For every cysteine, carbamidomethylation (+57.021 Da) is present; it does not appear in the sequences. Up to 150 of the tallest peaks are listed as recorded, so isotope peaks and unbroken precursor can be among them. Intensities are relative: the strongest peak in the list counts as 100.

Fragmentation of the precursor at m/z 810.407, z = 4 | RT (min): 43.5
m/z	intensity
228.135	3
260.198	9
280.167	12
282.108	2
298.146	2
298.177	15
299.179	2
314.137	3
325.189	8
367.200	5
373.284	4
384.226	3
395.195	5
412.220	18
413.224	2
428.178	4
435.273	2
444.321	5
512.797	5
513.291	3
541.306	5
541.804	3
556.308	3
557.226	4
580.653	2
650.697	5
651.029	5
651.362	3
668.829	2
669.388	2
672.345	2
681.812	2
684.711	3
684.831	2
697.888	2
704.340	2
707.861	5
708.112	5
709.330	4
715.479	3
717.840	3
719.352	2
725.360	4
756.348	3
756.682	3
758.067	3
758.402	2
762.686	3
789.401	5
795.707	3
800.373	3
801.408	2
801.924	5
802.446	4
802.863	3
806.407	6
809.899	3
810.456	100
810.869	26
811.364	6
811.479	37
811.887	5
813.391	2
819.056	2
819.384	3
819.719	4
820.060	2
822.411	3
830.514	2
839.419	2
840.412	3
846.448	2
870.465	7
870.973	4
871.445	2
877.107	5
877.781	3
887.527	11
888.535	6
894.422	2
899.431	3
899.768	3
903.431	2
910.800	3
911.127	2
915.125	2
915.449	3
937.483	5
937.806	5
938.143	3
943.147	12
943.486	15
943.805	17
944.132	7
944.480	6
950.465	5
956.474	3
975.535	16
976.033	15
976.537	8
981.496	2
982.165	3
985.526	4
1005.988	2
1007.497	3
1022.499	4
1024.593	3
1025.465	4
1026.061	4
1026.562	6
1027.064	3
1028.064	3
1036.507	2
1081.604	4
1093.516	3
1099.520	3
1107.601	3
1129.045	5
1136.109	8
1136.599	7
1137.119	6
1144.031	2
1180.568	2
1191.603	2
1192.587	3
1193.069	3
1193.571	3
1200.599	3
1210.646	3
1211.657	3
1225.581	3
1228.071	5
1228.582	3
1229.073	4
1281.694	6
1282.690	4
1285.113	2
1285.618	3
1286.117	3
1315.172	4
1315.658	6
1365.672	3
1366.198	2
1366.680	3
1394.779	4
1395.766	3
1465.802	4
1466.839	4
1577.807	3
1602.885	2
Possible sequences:
1. SPLNPTDNEGYTPLHHAIAEGHGDTAVALLK: secure
Mods: none; Explained intensity: 42%; Bonds covered: 25 of 30; Organism: Gibberella zeae; Order not shown by the fragments: S1-L3, P13-L14, T25-A26, L30-K31
Fragment ions:
- int. LN, 228.135
- y2+, 260.198
- b3-H2O+, 280.167
- b3+, 298.177
- b3+ isotope, 299.179
- int. PTD, 314.137
- int. PLN, 325.189
- y3+, 373.284
- a4+, 384.226
- b4-NH3+, 395.195
- b4+, 412.220
- b4+ isotope, 413.224
- int. NPTD, 428.178
- y4+, 444.321
- y10++, 512.797
- y11++, 541.306
- y11++ isotope, 541.804
- int. PTDNE, 557.226
- y17+++, 580.653
- y19+++, 650.697
- y19+++ isotope, 651.029
- y19+++ 2nd isotope, 651.362
- int. PLHHAI, 669.388
- y14++, 697.888
- y7+, 715.479
- b7+, 725.360
- y16++, 801.924
- y8+, 830.514
- y17++, 870.465
- y17++ isotope, 870.973
- y25+++, 877.107
- y9+, 887.527
- y9+ isotope, 888.535
- b26+++, 899.431
- b26+++ isotope, 899.768
- y26+++, 910.800
- y26+++ isotope, 911.127
- y27+++, 943.147
- y27+++ isotope, 943.486
- y19++, 975.535
- y19++ isotope, 976.033
- y19++ 2nd isotope, 976.537
- b19-H2O++, 1005.988
- y10+, 1024.593
- b10+, 1025.465
- y20++, 1026.061
- y20++ isotope, 1026.562
- y20++ 2nd isotope, 1027.064
- y11+, 1081.604
- b21-NH3++, 1099.520
- y21++, 1107.601
- y22++, 1136.109
- y23-H2O++, 1191.603
- y23++, 1200.599
- y12+, 1210.646
- y12+ isotope, 1211.657
- y13+, 1281.694
- y13+ isotope, 1282.690
- y25++, 1315.172
- y26++, 1365.672
- y14+, 1394.779
- y15+, 1465.802
- y16+, 1602.885

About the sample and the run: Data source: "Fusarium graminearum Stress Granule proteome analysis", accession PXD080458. Sampled organism(s): Fusarium graminearum. The sample: extract: stress granule-enriched fraction. The sample was digested using trypsin. The instrument used was Q Exactive.